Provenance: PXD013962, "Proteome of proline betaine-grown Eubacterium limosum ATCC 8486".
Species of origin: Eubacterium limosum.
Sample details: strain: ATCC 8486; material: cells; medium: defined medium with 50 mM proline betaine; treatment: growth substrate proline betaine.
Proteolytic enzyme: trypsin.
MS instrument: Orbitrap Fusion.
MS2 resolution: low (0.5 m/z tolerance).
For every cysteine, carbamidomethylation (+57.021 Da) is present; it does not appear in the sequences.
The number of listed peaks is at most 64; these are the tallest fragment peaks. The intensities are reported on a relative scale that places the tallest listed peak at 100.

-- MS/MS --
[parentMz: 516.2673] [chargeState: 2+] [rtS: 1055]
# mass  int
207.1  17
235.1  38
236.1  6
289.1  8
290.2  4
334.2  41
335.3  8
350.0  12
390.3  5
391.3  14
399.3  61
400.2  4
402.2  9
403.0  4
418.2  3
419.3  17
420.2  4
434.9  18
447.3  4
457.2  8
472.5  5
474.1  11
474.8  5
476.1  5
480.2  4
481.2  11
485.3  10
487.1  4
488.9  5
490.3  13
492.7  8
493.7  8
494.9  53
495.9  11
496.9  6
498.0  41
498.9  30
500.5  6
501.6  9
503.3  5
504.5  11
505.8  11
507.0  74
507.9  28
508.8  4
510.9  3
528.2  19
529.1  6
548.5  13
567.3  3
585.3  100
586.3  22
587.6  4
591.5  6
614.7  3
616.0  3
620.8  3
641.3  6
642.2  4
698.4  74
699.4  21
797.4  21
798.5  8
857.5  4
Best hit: YAVIGHSER
Confidence: confident, 99%
Modified residues: none
Elemental formula: C45H70N14O14
Precursor error: +0.4 ppm
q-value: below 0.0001
Protein: Triosephosphate isomerase (tpiA, A0ABT5UR85)
Position in protein: 90-98
Taxon: Eubacterium limosum
Measured neutral mass: 1030.520 Da
Explained peaks: {"a2": 207.1, "b2": 235.1, "b3": 334.2, "y6 2+": 350.0, "y3": 391.3, "y7 2+": 399.3, "a4": 419.3, "y8 2+": 434.9, "b4": 447.3, "prec-H2O 2+": 507.0, "y4": 528.2, "y4 isotope": 529.1, "y5-H2O": 567.3, "y5": 585.3, "y5 isotope": 586.3, "b6": 641.3, "y6": 698.4, "y6 isotope": 699.4, "y7": 797.4, "y7 isotope": 798.5, "b8": 857.5}